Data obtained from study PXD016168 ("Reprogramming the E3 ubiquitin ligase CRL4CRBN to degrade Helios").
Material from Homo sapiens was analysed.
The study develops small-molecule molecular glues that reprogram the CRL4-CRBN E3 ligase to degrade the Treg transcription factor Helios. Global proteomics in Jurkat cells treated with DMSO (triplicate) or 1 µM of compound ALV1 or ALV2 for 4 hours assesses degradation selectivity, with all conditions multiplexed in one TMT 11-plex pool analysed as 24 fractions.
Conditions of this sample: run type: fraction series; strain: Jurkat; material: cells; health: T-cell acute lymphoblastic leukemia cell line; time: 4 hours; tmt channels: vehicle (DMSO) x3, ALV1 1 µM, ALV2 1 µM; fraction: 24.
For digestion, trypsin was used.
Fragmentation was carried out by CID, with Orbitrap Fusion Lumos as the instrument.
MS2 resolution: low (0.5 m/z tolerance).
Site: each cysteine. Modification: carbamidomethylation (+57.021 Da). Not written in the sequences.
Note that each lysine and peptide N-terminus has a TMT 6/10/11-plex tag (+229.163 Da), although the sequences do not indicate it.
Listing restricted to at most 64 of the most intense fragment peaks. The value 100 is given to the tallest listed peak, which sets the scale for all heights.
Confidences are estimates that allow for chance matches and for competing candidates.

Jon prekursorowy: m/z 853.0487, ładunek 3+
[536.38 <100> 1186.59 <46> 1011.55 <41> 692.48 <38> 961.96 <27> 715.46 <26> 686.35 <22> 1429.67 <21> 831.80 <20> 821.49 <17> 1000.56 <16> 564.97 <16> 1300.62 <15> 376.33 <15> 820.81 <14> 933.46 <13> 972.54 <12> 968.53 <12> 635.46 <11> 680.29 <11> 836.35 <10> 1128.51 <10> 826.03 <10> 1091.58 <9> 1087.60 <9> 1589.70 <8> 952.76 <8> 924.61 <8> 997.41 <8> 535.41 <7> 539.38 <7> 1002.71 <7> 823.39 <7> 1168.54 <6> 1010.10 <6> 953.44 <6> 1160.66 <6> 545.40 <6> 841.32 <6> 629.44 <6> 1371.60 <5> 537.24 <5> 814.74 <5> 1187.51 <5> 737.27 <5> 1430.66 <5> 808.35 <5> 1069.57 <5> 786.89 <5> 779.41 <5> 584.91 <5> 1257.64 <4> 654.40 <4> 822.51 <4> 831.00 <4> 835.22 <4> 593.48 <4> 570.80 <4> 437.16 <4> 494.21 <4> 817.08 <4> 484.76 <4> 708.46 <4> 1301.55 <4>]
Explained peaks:
  536.38 y2
  1186.59 b8
  1011.55 b15²⁺
  692.48 y4
  961.96 b14²⁺
  715.46 b10²⁺
  686.35 y9²⁺
  1429.67 b10
  821.49 y5
  1000.56 b6
  564.97 y7²⁺
  1300.62 b9
  376.33 y1
  933.46 b13²⁺
  972.54 a6
  968.53 y6
  635.46 y3
  680.29 a4
  1128.51 y7
  1087.60 b7
  1589.70 b11
  924.61 b13-H2O²⁺
  1168.54 b8-H2O
  629.44 y8²⁺
  1371.60 y9
  537.24 y2 iso1
  1187.51 b8 iso1
  1430.66 b10 iso1
  1069.57 b7-H2O
  779.41 y11²⁺
  584.91 b8-H2O²⁺
  1257.64 y8
  822.51 y5 iso1
  593.48 b3
  484.76 y6²⁺
  708.46 b4
  1301.55 b9 iso1
First choice: T[Formyl]YADYESVNECM[Oxidation]EGVCK
Confidence: tentative
Not ruled out: TYADYES[Formyl]VNECM[Oxidation]EGVCK (speculative)
Same sequence; the site is what is uncertain.
Measured neutral mass: 2556.124 Da